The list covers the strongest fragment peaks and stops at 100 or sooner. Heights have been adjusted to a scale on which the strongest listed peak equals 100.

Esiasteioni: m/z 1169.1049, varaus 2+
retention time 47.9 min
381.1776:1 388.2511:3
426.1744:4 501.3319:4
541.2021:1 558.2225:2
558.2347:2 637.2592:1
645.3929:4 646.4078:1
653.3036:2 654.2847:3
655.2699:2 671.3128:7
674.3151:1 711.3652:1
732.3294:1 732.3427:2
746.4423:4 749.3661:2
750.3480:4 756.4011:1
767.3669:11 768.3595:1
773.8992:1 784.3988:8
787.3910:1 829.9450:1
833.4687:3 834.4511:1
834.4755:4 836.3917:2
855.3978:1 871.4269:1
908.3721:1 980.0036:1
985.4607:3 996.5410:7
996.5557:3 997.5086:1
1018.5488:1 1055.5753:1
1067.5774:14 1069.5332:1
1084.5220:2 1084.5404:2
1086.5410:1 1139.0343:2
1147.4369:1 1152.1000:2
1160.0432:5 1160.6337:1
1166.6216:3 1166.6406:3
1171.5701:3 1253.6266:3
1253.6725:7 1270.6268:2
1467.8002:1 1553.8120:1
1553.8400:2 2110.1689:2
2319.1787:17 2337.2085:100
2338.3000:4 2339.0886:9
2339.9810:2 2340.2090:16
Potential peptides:
1) NNSQNLISNVSVAYSTGSILQK (99%)
Modifications: none
Calculated mass: 2336.1972 Da
Share of listed intensity explained: 64%
Cleavages seen: 14 of 21
Source protein: SusC/RagA family TonB-linked outer membrane protein (D1632_16910, A0A3M7L7P7)
Location: 700-721
Organism: Chryseobacterium nematophagum
Observed mass: 2336.195 Da
Assignments:
388.2511,y3
426.1744,b4-H2O
501.3319,y4
541.2021,b5-NH3
558.2225,b5
645.3929,y6
653.3036,b6-H2O
654.2847,b6-NH3
671.3128,b6
746.4423,y7
756.4011,a7
767.3669,b7-NH3
784.3988,b7
833.4687,y8
871.4269,b8
985.4607,b9
996.5410,y9
1067.5774,y10
1084.5404,b10
1166.6406,y11
1171.5701,b11
1253.6266,b12-NH3
1253.6725,y12
1270.6268,b12
1553.8120,y15
2337.2085,parent

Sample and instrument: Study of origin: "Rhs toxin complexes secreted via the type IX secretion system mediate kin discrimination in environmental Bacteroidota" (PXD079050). Origin (species): Chryseobacterium nematophagum. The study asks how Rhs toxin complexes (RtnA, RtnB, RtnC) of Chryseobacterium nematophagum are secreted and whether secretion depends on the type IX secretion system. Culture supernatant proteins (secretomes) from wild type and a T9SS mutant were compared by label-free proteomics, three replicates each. Conditions of this sample: material: culture supernatant (secreted proteins); time: overnight culture; extract: TCA precipitation. Digestion of the proteins employed trypsin. The spectra were recorded on timsTOF HT.